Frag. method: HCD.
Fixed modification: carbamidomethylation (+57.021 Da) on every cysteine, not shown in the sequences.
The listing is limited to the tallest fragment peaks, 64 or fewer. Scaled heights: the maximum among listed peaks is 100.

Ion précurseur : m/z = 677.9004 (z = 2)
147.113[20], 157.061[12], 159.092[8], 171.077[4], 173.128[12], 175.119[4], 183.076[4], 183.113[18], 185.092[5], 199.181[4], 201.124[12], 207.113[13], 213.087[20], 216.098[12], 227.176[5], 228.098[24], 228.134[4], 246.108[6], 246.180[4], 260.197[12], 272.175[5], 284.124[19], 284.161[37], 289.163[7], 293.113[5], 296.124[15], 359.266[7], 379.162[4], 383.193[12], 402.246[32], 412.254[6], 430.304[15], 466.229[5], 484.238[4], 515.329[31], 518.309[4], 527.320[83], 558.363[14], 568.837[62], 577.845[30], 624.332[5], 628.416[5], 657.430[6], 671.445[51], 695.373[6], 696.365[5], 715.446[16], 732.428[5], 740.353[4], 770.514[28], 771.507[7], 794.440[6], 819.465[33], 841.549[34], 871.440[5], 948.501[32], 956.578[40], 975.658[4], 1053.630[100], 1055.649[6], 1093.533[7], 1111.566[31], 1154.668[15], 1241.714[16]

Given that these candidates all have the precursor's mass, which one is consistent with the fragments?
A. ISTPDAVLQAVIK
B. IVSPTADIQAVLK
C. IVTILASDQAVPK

(A)
Ion types: b and y; matched: 15 for A, 7 for B and 2 for C.

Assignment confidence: firm, 99%
Explained peaks: [(1053.630, "y10"), (527.320, "y10++"), (568.837, "y11-H2O++"), (671.445, "y6"), (956.578, "y9"), (284.161, "b3-H2O"), (841.549, "y8"), (577.845, "y11++"), (770.514, "y7"), (147.113, "y1"), (213.087, "internal-PD"), (284.124, "internal-PDA"), (183.113, "b2-H2O"), (1241.714, "y12"), (1154.668, "y11"), (430.304, "y4"), (558.363, "y5"), (260.197, "y2"), (173.128, "a2"), (201.124, "b2"), (383.193, "internal-PDAV"), (359.266, "y3"), (412.254, "internal-AVLQ"), (185.092, "internal-PD-CO"), (624.332, "internal-PDAVLQ"), (518.309, "y10-H2O++")]